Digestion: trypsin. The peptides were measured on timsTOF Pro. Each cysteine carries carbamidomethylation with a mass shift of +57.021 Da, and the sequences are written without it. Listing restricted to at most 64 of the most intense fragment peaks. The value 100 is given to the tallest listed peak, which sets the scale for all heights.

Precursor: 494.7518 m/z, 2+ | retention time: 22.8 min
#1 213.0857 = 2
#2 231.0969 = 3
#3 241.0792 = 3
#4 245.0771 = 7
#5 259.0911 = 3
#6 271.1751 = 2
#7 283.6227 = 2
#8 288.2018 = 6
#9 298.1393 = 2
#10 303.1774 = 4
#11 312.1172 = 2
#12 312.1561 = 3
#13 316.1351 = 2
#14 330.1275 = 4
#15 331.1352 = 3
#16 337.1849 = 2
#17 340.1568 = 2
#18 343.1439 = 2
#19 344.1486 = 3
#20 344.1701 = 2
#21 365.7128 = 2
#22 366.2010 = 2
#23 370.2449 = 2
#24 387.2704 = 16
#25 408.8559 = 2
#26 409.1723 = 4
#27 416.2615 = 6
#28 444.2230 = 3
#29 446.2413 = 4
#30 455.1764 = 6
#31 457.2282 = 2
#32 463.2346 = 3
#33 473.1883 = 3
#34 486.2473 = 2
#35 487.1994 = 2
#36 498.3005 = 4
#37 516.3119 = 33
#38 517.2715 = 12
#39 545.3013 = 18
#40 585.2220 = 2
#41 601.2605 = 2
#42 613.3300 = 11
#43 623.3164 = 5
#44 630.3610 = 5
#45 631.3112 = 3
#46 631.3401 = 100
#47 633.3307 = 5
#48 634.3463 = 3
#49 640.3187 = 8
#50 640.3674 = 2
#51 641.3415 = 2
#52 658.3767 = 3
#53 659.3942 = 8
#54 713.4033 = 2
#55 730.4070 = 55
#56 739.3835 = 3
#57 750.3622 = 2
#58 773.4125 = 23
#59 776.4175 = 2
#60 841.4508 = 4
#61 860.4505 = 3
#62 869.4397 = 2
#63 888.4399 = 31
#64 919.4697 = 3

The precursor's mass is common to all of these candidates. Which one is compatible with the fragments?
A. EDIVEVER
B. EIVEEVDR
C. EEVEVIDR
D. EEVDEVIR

Candidate D. Matching the b and y ions to the spectrum gives 3 for A, 0 for B, 5 for C and 7 for D.

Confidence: 99%
Ion assignments:
a2 231.0969
b2-H2O 241.0792
int(DE) 245.0771
b2 259.0911
y2-NH3 271.1751
y2 288.2018
y3-NH3 370.2449
y3 387.2704
b4-H2O 455.1764
int(DEVI) 457.2282
b4 473.1883
y4-H2O 498.3005
y4 516.3119
y5-H2O 613.3300
y5 631.3401
y6 730.4070
Probable second peptide in the scan: VDDLELQR (2+, m/z 494.26): y2 303.1774, b3 330.1275, y3 416.2615, y4 545.3013, y6 773.4125, y7 888.4399